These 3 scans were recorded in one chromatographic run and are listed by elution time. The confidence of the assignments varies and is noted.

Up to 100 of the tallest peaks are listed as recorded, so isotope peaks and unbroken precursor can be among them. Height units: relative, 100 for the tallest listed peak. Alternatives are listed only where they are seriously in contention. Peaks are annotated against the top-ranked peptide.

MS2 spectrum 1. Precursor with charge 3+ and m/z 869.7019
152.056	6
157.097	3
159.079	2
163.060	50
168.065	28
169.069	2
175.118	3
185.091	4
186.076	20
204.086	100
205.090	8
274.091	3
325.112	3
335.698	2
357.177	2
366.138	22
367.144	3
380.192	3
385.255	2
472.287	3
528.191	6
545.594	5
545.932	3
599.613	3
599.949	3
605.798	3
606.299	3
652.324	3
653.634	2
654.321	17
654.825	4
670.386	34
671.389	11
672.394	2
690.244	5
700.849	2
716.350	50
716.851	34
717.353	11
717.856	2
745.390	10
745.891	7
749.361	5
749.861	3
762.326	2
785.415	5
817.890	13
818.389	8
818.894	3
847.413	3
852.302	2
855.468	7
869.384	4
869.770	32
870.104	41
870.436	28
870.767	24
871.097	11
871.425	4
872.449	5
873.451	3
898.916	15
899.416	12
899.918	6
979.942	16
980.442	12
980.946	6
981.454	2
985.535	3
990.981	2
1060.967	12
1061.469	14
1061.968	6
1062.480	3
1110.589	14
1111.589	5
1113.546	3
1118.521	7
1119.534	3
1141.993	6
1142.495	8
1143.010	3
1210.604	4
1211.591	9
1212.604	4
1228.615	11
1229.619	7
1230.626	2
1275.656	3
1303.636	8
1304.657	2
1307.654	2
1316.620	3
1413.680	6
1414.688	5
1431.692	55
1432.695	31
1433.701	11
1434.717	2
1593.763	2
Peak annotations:
* 175.118 = y1 +R
* 385.255 = y3 +PL
* 472.287 = y4 +S
* 670.386 = y6 +PT
* 335.698 = y6²⁺
* 785.415 = y7 +D
* 872.449 = y8 +S
* 985.535 = y9 +I
* 357.177 = b3 +ENI
* 168.065 = ox HexNAc-2H2O
* 186.076 = ox HexNAc-H2O
* 204.086 = ox HexNAc
* 366.138 = ox HexHexNAc
* 528.191 = ox Hex2HexNAc
* 545.594 = Y2³⁺
* 599.613 = Y3³⁺
* 653.634 = Y4³⁺
* 716.350 = Y1²⁺
* 817.890 = Y2²⁺
* 898.916 = Y3²⁺
* 979.942 = Y4²⁺
* 1060.967 = Y5²⁺
* 1228.615 = Y0
* 1431.692 = Y1
* 157.097 = int(SP-CO)
* 185.091 = int(SP)
* 169.069 = ox HexNAc-2H2O+i
* 205.090 = ox HexNAc+i
* 367.144 = ox HexHexNAc+i
* 545.932 = Y2³⁺+i
* 599.949 = Y3³⁺+i
* 671.389 = y6+i
* 672.394 = y6+2i
* 716.851 = Y1²⁺+i
* 717.353 = Y1²⁺+2i
* 717.856 = Y1²⁺+3i
* 818.389 = Y2²⁺+i
* 818.894 = Y2²⁺+2i
* 873.451 = y8+i
* 899.416 = Y3²⁺+i
* 899.918 = Y3²⁺+2i
* 980.442 = Y4²⁺+i
* 980.946 = Y4²⁺+2i
* 981.454 = Y4²⁺+3i
* 1061.469 = Y5²⁺+i
* 1061.968 = Y5²⁺+2i
* 1229.619 = Y0+i
* 1230.626 = Y0+2i
* 1432.695 = Y1+i
* 1433.701 = Y1+2i
Candidate sequences:
1) EN[+1378.4757]ISDPTSPLR, probability 0.90
Modified residues: an N-glycan of composition HexNAc2Hex6 on N2; Matched intensity: 61%; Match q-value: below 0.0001; Observed mass: 2606.084 Da

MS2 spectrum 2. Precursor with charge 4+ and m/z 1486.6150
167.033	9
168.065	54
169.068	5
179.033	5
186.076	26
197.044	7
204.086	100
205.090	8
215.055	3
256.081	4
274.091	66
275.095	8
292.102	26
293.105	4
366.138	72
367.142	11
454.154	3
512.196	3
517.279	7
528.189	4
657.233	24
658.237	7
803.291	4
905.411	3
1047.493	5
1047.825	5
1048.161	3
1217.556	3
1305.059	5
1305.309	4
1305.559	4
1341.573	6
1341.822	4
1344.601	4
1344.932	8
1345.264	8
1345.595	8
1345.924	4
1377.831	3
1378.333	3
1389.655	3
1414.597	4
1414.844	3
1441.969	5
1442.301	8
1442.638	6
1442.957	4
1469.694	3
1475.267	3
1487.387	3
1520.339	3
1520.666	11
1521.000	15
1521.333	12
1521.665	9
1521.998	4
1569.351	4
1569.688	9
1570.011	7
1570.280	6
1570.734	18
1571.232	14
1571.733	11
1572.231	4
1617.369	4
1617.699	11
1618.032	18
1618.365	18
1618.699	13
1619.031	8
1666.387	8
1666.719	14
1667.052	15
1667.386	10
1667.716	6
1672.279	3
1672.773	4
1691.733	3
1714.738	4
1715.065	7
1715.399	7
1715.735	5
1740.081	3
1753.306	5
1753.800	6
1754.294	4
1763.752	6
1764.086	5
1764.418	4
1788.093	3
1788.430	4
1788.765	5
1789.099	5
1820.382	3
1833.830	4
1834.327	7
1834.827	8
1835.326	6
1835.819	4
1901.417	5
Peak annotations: -
Candidate sequences: no reliable match
Observed mass: 5942.431 Da

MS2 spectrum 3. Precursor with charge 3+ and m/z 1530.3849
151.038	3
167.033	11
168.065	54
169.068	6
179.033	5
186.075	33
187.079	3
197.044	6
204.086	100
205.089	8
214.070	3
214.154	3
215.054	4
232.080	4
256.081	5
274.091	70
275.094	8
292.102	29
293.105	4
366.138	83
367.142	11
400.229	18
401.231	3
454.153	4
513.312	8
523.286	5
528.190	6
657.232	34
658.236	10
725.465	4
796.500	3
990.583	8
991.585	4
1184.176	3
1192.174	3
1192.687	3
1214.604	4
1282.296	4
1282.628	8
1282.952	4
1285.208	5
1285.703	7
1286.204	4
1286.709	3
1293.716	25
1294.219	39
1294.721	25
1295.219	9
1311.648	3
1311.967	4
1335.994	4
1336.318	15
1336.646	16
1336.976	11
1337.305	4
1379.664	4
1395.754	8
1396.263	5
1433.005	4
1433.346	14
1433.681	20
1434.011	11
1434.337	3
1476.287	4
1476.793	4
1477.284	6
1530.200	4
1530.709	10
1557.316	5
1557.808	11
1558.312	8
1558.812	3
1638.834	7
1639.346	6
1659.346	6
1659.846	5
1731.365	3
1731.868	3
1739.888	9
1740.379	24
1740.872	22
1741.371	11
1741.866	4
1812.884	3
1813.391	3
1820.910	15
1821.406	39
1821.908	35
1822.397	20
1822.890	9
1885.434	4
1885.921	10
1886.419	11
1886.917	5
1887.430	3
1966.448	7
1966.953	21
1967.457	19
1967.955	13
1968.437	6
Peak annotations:
* 400.229 = y4
* 513.312 = y5 +L
* 725.465 = y7 +LV
* 796.500 = y8 +A
* 990.583 = y10 +GH
* 523.286 = b5-NH3
* 214.154 = a2
* 168.065 = ox HexNAc-2H2O
* 186.075 = ox HexNAc-H2O
* 204.086 = ox HexNAc
* 274.091 = ox NeuAc-H2O
* 292.102 = ox NeuAc
* 366.138 = ox HexHexNAc
* 528.190 = ox Hex2HexNAc
* 657.232 = ox HexHexNAcNeuAc
* 1192.174 = Y0²⁺
* 1293.716 = Y1²⁺
* 1476.287 = Y3²⁺
* 1557.316 = Y4²⁺
* 169.068 = ox HexNAc-2H2O+i
* 187.079 = ox HexNAc-H2O+i
* 205.089 = ox HexNAc+i
* 275.094 = ox NeuAc-H2O+i
* 293.105 = ox NeuAc+i
* 367.142 = ox HexHexNAc+i
* 401.231 = y4+i
* 658.236 = ox HexHexNAcNeuAc+i
* 991.585 = y10+i
* 1294.219 = Y1²⁺+i
* 1294.721 = Y1²⁺+2i
* 1295.219 = Y1²⁺+3i
* 1476.793 = Y3²⁺+i
* 1477.284 = Y3²⁺+2i
* 1557.808 = Y4²⁺+i
* 1558.312 = Y4²⁺+2i
* 1558.812 = Y4²⁺+3i
Candidate sequences:
1) QLINALQINNTAVGHALVLPAGR, glycosylated (about 2206 Da of glycan, composition uncertain), probability 0.90
Observed mass: 4588.133 Da

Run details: Protein digestion was performed with trypsin. Fragmentation technique: HCD.